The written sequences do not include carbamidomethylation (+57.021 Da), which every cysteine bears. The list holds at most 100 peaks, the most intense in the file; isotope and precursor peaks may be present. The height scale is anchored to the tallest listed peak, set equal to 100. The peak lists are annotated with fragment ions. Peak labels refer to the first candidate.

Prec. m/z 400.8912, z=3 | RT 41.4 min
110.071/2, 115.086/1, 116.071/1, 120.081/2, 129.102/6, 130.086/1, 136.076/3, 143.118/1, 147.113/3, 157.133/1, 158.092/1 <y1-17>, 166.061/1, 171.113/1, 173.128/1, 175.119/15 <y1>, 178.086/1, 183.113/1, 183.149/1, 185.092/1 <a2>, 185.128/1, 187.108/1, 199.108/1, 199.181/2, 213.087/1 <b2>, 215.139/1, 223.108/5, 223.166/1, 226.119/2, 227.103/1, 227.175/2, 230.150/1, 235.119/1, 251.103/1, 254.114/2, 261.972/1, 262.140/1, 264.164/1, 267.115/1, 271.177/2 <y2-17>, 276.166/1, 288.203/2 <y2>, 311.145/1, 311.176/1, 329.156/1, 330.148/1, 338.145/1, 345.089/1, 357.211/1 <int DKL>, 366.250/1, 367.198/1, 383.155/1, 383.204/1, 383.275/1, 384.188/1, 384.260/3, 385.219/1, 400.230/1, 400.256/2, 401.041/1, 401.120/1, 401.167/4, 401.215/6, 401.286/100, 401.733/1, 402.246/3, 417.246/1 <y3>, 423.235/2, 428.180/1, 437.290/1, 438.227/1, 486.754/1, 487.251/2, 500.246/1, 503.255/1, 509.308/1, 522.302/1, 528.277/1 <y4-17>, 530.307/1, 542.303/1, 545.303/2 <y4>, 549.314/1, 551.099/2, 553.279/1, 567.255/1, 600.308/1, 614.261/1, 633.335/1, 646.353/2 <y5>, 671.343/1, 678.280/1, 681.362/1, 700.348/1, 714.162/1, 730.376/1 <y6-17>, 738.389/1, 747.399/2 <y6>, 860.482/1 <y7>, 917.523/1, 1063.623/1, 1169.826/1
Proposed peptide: PDKLTTQELR [0.99]
Modifications: none
Elemental formula: C51H89N15O18
Monoisotopic mass: 1199.6510 Da
Precursor error: +0.6 ppm
Matched intensity: 14%
Backbone bonds with an ion: 8 of 9
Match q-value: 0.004
Peptide ends: one end was not made by the enzyme
Order not fixed by the main ion series: P1-D2

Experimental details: Sonication lysis, ultracentrifugation into soluble and membrane fractions, RapiGest, reduction/alkylation, Trypsin/LysC digestion, C18 stage tip; nanoLC C18 150 min gradient on Orbitrap Exploris 480, DDA top10 HCD. The sample was digested using trypsin. MS used: Orbitrap Exploris 480.